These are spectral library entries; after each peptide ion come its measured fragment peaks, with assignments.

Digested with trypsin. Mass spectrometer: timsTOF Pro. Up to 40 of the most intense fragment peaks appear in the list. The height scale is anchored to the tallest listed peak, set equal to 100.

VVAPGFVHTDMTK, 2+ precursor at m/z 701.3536
302.151 6
373.216 11
379.198 10 y3
401.219 10
403.251 5
412.244 6
416.202 6 y7^2
490.229 6
518.250 12 y9^2
534.198 6
538.273 11 int. PGFVH
566.771 100 y10^2
571.001 6
593.277 6 y11-H2O^2
595.265 15 y5
602.291 20 y11^2
602.789 44
631.343 6
644.356 8
652.321 6
652.826 7
675.845 7
684.853 7
715.321 9
732.326 38 y6
754.339 19
770.361 6
831.387 9
831.408 8 y7
833.398 6
978.456 7 y8
986.421 9
1023.513 11 b10
1035.472 23 y9
1038.468 7
1114.518 6 y10-H2O
1132.539 39 y10
1134.513 7
1134.553 6
1203.571 17 y11
Est. probability: 99%

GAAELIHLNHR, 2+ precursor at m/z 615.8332
200.096 5
268.164 8
312.179 5 y2
313.182 10
314.170 5 int. AEL
329.141 17 b4
338.682 9 y5^2
371.191 4
395.219 6 y6^2
396.225 9
409.191 6 y3-NH3
414.229 7 a5
426.187 4
426.218 16 y3
442.220 18 b5
507.783 5
516.286 5 y8^2
516.778 4
539.296 33 y4
551.802 10 y9^2
556.300 8
587.823 5
598.815 6
599.807 4
606.822 5 precursor-H2O^2
617.877 6
659.331 19 y5-NH3
661.325 5
665.372 5
676.354 100 y5
686.339 5
692.357 6 b7
693.364 6
772.403 7 y6-NH3
789.438 46 y6
805.465 5
902.523 19 y7
903.516 12
904.533 6
1031.561 15 y8
Est. probability: 99%